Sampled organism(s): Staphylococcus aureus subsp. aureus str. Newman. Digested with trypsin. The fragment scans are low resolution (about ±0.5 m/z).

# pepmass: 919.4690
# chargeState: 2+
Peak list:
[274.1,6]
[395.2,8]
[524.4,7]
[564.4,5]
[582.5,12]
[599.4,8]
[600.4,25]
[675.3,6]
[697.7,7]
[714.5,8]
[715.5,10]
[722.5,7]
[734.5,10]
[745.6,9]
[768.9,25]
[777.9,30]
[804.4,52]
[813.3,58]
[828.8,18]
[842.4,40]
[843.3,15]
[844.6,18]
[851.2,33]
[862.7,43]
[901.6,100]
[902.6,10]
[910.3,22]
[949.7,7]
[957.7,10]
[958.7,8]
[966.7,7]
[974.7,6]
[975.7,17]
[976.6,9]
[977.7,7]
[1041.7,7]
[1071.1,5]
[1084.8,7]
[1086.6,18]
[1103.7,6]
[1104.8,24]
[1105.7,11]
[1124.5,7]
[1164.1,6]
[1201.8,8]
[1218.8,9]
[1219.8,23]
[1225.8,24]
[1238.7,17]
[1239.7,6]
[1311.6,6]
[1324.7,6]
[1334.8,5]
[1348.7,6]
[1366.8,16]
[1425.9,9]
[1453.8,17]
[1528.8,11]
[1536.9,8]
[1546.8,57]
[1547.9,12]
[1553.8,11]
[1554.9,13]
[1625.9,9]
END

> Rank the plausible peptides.
* IVATSFDEIFDGK(+8.01)DHK(+8.01) (0.99)

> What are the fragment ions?
600.4 is y(5)+, 715.5 is y(6)+, 862.7 is y(7)+, 975.7 is y(8)+, 1104.8 is y(9)+, 1219.8 is y(10)+, 1366.8 is y(11)+, 1453.8 is y(12)+, 1554.9 is y(13)+, 777.9 is y(13)++, 1625.9 is y(14)+, 813.3 is y(14)++, 734.5 is b(7)+, 1238.7 is b(11)+, 1546.8 is b(14)+, 842.4 is b(15)++, 582.5 is y(5)-H2O+, 697.7 is y(6)-H2O+, 844.6 is y(7)-H2O+, 957.7 is y(8)-H2O+, 1086.6 is y(9)-H2O+, 1201.8 is y(10)-H2O+, 1348.7 is y(11)-H2O+, 1536.9 is y(13)-H2O+, 1528.8 is b(14)-H2O+, 1239.7 is b(11)+ iso1, 1547.9 is b(14)+ iso1

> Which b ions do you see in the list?
b7, b11, b14 and b15.

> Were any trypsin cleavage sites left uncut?
No site was missed.

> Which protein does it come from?
ATP-dependent 6-phosphofructokinase (pfkA, A6QHN3), residues 293 to 308.

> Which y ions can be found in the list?
y5, y6, y7, y8, y9, y10, y11, y12, y13 and y14.